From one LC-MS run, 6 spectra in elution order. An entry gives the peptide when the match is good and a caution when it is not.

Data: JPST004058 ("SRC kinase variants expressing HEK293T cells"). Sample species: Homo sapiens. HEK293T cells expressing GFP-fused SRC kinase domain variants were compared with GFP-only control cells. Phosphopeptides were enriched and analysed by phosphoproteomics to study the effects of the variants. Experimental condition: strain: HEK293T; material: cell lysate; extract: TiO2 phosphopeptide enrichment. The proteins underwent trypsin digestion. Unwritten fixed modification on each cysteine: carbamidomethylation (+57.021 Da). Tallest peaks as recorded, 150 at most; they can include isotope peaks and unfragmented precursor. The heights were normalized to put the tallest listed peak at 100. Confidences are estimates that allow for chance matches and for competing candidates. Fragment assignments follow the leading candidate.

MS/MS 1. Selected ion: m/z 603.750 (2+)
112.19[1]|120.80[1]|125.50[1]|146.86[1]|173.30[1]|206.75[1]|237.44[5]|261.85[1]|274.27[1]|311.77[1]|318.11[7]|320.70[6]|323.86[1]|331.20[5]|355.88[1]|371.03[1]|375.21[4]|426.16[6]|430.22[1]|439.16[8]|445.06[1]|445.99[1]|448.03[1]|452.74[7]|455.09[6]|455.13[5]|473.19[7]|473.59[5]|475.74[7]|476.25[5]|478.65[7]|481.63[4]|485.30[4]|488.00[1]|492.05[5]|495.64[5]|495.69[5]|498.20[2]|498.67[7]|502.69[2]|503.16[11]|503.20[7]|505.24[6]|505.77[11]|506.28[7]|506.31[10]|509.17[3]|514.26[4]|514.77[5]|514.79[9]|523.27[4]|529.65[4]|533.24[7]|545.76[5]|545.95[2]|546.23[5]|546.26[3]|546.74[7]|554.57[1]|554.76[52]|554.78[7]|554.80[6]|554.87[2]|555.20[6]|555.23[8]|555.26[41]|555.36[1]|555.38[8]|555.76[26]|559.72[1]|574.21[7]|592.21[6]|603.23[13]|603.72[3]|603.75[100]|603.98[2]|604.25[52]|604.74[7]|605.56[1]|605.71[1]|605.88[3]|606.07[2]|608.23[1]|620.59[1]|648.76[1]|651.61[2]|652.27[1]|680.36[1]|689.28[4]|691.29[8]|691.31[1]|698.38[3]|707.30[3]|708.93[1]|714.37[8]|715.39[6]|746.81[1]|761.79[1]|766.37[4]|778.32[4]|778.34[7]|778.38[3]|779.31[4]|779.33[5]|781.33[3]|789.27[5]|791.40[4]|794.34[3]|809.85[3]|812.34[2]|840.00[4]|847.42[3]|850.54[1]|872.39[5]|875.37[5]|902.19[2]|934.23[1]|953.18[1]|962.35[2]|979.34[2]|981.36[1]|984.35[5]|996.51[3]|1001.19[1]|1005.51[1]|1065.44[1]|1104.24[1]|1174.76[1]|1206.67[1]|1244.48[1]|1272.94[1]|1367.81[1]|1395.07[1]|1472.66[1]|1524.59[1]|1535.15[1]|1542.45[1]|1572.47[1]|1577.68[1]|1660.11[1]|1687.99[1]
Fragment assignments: 331.20 is y3 +PSK, 812.34 is y7, 979.34 is y8 +S[Phospho], 789.27 is b6, 714.37 is y7-H3PO4, 794.34 is y7-H2O, 559.72 is y9-NH3++, 592.21 is b5-H3PO4, 691.29 is b6-H3PO4, 778.32 is b7-H3PO4, 875.37 is b8-H3PO4, 554.76 is precursor-H3PO4++, 603.75 is precursor++, 604.25 is precursor++ isotope
Potential peptides:
  ARS[Phospho]QS[Phospho]VSPSK, highly likely, 85%
  ARS[Phospho]QSVS[Phospho]PSK, less likely, 5%
  ARSQS[Phospho]VS[Phospho]PSK, less likely, 5%
The peaks do not settle the modification site.
Modified residues: phosphorylation on S3 and phosphorylation on S5
Protein: Splicing factor, suppressor of white-apricot homolog (SFSWAP, Q12872)
Protein positions: 864-873

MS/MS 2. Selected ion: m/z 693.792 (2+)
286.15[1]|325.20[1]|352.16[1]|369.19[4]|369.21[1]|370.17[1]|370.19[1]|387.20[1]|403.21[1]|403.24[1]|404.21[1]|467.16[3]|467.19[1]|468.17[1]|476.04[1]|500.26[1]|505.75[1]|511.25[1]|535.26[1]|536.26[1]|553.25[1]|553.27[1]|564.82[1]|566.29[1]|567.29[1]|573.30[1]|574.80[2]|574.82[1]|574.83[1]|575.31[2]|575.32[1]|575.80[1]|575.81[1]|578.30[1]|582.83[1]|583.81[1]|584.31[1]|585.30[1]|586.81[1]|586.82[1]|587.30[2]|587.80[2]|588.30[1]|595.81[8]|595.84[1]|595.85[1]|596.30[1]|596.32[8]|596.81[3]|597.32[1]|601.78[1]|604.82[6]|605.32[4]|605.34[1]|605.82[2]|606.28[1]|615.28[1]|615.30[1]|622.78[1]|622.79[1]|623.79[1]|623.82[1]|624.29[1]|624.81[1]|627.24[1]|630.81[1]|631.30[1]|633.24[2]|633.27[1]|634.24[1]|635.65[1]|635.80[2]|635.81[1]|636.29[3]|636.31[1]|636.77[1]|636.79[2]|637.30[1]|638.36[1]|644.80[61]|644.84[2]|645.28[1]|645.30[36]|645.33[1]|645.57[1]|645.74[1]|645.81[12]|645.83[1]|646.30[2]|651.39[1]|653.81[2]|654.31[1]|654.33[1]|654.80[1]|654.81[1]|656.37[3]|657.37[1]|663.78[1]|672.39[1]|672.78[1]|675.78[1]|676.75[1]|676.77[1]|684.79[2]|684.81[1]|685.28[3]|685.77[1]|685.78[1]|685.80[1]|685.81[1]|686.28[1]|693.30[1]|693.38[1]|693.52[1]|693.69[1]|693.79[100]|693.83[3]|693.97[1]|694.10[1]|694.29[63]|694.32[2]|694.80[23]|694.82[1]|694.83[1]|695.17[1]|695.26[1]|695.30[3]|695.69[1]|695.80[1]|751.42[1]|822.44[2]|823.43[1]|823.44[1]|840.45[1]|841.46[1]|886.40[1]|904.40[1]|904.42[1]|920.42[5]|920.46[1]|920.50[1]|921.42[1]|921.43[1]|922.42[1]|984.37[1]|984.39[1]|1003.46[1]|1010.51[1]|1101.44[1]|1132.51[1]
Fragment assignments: 403.21 is y3 +PMR, 656.37 is y5 +PR, 920.42 is y7 +PS[Phospho], 286.15 is b2 +RE, 467.16 is b3 +T[Phospho], 984.37 is b7, 822.44 is y7-H3PO4, 1003.46 is y8-H3PO4, 369.19 is b3-H3PO4, 633.24 is b5-H3PO4, 886.40 is b7-H3PO4, 644.80 is precursor-H3PO4++, 684.79 is precursor-H2O++, 685.28 is precursor-NH3++, 693.79 is precursor++, 370.19 is b3-H3PO4 isotope, 404.21 is y3 isotope, 468.17 is b3 isotope, 634.24 is b5-H3PO4 isotope, 645.30 is precursor-H3PO4++ isotope, 657.37 is y5 isotope, 685.78 is precursor-NH3++ isotope, 686.28 is precursor-NH3++ 2nd isotope, 823.44 is y7-H3PO4 isotope, 921.42 is y7 isotope, 922.42 is y7 2nd isotope
Potential peptides:
  RET[Phospho]PS[Phospho]PRPMR, highly likely, 90%
Modified residues: phosphorylation on T3 and phosphorylation on S5
Protein: Serine/arginine repetitive matrix protein 2 (SRRM2, Q9UQ35)
Protein positions: 2736-2745

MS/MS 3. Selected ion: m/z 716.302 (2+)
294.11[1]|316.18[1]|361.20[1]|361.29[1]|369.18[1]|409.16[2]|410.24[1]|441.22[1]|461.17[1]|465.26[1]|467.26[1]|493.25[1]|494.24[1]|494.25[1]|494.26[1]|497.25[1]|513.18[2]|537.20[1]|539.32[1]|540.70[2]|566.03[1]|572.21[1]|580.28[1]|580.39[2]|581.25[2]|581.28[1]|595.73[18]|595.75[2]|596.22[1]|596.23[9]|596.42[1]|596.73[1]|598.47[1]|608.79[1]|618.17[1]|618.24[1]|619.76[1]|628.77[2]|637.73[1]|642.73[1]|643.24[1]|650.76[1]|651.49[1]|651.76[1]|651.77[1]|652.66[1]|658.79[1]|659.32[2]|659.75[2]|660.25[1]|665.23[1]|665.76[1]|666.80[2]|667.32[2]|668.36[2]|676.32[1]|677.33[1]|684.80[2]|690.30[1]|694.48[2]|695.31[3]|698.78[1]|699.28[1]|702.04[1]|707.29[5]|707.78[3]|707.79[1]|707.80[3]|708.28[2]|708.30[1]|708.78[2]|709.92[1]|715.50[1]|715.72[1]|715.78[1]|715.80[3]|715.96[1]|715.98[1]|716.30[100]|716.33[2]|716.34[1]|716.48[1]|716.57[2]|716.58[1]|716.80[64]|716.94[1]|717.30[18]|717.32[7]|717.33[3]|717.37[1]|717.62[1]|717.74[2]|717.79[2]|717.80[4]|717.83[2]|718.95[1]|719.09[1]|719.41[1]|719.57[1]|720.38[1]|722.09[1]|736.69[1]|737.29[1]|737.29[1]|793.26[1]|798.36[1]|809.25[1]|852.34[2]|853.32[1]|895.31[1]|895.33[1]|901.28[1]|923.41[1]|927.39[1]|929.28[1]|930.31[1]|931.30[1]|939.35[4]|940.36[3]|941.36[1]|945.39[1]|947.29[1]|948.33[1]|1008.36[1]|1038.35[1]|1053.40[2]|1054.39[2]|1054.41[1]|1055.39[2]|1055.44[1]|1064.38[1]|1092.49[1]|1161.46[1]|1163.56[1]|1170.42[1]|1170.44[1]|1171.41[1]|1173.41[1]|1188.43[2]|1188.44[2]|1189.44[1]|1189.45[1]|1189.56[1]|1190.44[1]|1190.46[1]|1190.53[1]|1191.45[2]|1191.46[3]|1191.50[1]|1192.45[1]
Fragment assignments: 737.29 is y5, 939.35 is y7 +SD, 1053.40 is y8 +N, 1190.44 is y9 +H, 595.73 is y9++, 659.75 is y10++ +Q, 493.25 is b4, 580.28 is b5 +S, 695.31 is b6 +D, 945.39 is b8 +YS, 1188.44 is b9 +Y[Phospho], 643.24 is b10++ +P, 461.17 is y7-H2O++, 1173.41 is y9-NH3, 650.76 is y10-H2O++, 361.20 is b3-H2O, 927.39 is b8-H2O, 1170.42 is b9-H2O, 1171.41 is b9-NH3, 667.32 is precursor-H3PO4++, 707.29 is precursor-H2O++, 707.78 is precursor-NH3++, 716.30 is precursor++, 494.25 is b4 isotope, 596.23 is y9++ isotope, 596.73 is y9++ 2nd isotope, 660.25 is y10++ isotope, 707.79 is precursor-H2O++ isotope, 708.28 is precursor-NH3++ isotope, 708.78 is precursor-NH3++ 2nd isotope, 940.36 is y7 isotope, 941.36 is y7 2nd isotope, 1054.41 is y8 isotope, 1189.44 is b9 isotope, 1189.45 is b9 isotope
Potential peptides:
  IQHNSDYSY[Phospho]PK, more likely than not, 70%
  IQHNSDY[Phospho]SYPK, less likely, 30%
The peaks do not settle the modification site.
Protein: Trafficking protein particle complex subunit 8 (TRAPPC8, Q9Y2L5)
Protein positions: 173-183

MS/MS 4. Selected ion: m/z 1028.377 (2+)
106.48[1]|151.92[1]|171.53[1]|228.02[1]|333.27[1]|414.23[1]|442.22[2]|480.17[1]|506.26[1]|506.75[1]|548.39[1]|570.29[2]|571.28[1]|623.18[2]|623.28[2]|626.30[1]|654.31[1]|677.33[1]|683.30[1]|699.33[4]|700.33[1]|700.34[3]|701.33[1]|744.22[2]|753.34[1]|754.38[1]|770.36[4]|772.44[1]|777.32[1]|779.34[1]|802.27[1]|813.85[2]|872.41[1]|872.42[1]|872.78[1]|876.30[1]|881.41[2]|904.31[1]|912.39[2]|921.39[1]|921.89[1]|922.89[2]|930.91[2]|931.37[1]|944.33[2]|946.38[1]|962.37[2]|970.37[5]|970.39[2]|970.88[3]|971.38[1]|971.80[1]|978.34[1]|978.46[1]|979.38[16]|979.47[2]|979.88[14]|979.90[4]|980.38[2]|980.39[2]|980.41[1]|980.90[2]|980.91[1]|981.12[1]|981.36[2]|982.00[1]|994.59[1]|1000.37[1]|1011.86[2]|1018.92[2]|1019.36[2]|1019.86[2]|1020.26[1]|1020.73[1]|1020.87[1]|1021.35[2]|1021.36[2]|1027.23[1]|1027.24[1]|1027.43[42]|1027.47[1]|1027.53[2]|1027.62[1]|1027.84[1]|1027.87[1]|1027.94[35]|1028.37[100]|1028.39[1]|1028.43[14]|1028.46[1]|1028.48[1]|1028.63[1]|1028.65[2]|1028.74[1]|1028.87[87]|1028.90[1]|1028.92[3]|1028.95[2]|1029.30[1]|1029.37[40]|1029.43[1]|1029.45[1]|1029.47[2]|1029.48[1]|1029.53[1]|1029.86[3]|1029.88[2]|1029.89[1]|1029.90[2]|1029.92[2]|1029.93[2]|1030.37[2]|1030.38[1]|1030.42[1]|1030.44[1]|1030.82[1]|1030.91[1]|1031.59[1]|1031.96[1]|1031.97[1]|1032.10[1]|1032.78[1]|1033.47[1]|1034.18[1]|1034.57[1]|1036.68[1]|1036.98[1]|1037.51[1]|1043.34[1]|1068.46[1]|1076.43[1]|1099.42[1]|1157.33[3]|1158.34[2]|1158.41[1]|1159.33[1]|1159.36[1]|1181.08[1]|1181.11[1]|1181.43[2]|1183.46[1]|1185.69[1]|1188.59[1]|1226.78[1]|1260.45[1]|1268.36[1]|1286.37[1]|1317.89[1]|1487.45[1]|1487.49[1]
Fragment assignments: 1157.33 is y9, 1286.37 is y10 +E, 442.22 is b4, 570.29 is b5 +Q, 699.33 is b6 +E, 770.36 is b7 +A, 1181.43 is b10 +ES[Phospho]D, 777.32 is y7-H3PO4, 1268.36 is y10-H2O, 753.34 is b7-NH3, 881.41 is b8-H2O, 414.23 is a4, 979.38 is precursor-H3PO4++, 1019.36 is precursor-H2O++, 1028.37 is precursor++, 700.33 is b6 isotope, 979.88 is precursor-H3PO4++ isotope, 980.38 is precursor-H3PO4++ 2nd isotope, 1019.86 is precursor-H2O++ isotope, 1158.34 is y9 isotope
Potential peptides:
  ALEQQEAES[Phospho]DSS[Phospho]DTEEK, less likely, 35%
  ALEQQEAES[Phospho]DSSDT[Phospho]EEK, less likely, 25%
  ALEQQEAES[Phospho]DS[Phospho]SDTEEK, less likely, 20%
  anything else, less likely, 20%
The peaks do not settle the modification site.
Protein: Protein MAK16 homolog (MAK16, Q9BXY0)
Protein positions: 189-205

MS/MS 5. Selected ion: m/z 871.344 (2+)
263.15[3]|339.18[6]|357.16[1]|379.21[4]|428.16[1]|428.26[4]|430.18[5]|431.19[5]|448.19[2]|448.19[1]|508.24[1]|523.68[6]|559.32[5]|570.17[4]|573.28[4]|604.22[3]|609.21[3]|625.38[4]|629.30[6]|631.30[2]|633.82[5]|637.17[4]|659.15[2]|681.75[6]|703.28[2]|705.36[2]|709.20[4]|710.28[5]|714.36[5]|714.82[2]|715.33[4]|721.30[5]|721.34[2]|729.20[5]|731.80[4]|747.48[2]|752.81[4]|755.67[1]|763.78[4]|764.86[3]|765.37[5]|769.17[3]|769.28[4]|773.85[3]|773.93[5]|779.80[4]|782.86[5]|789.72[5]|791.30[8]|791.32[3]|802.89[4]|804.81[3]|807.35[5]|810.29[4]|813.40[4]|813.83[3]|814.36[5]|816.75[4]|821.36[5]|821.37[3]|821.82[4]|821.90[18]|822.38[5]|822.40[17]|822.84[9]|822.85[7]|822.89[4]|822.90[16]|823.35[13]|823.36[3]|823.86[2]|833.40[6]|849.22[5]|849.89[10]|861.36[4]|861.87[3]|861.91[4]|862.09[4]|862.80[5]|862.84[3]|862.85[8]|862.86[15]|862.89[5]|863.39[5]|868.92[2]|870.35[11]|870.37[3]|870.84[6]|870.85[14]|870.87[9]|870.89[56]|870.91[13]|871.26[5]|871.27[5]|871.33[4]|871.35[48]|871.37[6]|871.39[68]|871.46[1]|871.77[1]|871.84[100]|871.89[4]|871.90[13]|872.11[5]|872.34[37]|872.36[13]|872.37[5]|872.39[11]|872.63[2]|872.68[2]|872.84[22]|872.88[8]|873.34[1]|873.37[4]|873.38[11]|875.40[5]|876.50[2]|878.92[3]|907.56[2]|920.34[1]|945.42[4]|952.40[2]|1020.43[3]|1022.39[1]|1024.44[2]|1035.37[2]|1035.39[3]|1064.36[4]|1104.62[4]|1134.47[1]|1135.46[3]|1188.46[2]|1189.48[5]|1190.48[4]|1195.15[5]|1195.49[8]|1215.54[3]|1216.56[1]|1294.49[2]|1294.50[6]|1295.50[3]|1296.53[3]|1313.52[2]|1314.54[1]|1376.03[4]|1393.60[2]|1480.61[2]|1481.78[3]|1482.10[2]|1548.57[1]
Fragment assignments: 791.30 is y6, 920.34 is y7 +E, 1134.47 is y9 +IT, 1294.50 is y10 +C, 1480.61 is y12 +SV, 448.19 is b4, 721.30 is b6 +CI, 731.80 is y12-H2O++, 862.84 is precursor-NH3++, 871.35 is precursor++, 1295.50 is y10 isotope
Potential peptides:
  TCSVCITEY[Phospho]TEGNK, highly likely, 85%
  anything else, less likely, 15%
Modified residues: phosphorylation on Y9
Protein: E3 ubiquitin-protein ligase RLIM (RLIM, Q9NVW2)
Protein positions: 569-582

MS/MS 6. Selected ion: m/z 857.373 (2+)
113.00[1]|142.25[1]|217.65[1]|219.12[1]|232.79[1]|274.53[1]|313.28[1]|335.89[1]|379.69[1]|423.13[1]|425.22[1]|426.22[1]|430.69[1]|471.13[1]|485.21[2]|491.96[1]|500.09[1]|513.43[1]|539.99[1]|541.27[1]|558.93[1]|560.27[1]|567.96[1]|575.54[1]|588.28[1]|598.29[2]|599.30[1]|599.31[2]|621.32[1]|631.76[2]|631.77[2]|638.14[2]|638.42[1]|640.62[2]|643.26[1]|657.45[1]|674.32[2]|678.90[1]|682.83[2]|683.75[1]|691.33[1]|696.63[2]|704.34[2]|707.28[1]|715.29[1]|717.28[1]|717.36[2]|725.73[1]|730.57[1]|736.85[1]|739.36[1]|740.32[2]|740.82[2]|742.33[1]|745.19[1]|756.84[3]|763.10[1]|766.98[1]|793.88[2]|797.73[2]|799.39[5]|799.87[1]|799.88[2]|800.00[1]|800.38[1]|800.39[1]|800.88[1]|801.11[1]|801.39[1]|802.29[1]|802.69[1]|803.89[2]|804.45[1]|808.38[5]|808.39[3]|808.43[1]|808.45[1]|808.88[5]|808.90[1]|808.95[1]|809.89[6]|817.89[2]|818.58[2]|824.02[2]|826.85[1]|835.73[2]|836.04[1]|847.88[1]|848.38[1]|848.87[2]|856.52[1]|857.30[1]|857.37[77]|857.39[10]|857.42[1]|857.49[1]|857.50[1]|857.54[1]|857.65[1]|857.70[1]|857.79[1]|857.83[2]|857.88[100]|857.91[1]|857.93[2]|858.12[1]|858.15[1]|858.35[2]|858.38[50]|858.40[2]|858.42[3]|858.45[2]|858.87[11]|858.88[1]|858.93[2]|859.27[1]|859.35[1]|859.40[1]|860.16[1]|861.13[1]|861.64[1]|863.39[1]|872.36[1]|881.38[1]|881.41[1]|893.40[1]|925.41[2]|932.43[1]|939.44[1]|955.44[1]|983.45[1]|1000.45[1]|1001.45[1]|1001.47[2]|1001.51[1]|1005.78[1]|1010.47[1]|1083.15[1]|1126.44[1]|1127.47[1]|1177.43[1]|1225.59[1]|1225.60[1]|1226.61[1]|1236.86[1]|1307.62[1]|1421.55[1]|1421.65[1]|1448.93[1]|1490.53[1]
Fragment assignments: 425.22 is y3 +MFK, 588.28 is y4 +Y, 1000.45 is y8, 1225.60 is y10 +PK, 740.32 is y12++ +SS[Phospho], 1126.44 is b10, 983.45 is y8-NH3, 691.33 is y12-H3PO4++, 471.13 is b4-H2O, 808.38 is precursor-H3PO4++, 848.87 is precursor-NH3++, 857.37 is precursor++, 740.82 is y12++ isotope, 1226.61 is y10 isotope
Potential peptides:
  YASS[Phospho]PKPNNSYMFK, more likely than not, 80%
  YAS[Phospho]SPKPNNSYMFK, less likely, 10%
The peaks do not settle the modification site.
Protein: Glucocorticoid-induced transcript 1 protein (GLCCI1, Q86VQ1)
Protein positions: 403-416